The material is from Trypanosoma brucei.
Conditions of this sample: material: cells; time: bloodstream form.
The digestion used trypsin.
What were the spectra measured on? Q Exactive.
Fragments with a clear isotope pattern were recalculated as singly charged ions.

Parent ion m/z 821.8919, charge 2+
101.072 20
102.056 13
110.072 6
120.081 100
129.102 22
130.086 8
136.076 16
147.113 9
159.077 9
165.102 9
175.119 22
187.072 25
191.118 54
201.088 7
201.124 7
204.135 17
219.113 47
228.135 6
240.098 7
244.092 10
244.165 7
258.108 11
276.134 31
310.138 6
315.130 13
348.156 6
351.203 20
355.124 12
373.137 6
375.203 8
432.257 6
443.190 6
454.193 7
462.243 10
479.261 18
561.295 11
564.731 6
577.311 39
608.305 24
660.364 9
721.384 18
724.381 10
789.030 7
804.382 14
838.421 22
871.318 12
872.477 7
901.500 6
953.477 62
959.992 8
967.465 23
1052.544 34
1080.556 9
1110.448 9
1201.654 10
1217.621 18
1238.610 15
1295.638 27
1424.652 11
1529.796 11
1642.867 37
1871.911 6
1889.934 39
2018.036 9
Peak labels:
- 147.113: y_1
- 204.135: y_2
- 351.203: y_3
- 479.261: y_4
- 608.305: y_5
- 721.384: y_6
- 953.477: y_8
- 1052.544: y_9
- 1238.610: y_11
- 1295.638: y_12
- 219.113: b_2
- 348.156: b_3
- 129.102: y_1-H2O
- 130.086: y_1-NH3
- 191.118: a_2
- 159.077: internal EG-CO
- 187.072: internal EG
- 201.088: internal AE
- 240.098: internal EQ-H2O
- 244.092: internal EGG
- 258.108: internal EQ
- 276.134: internal QF
- 315.130: internal AEGG
- 373.137: internal EGGE
- 101.072: Imm-Q
- 102.056: Imm-E
- 120.081: Imm-F
Possible sequences:
1. FAEGGEVMTLEQFGK (prob. 99%)
Modifications: none
Molecular formula: C73H111N17O24S
Calculated mass: 1641.7709 Da
Mass error: -1.0 ppm
Intensity explained: 58%
Bonds covered: 11 of 14
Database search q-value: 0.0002
Protein match: Uncharacterized protein (Tb06.4M18.340, Q584U7)
Residues: 198-212
Precursor neutral mass: 1641.769 Da
Order not fixed by the main ion series: F1-A2, G5-E6, M8-T9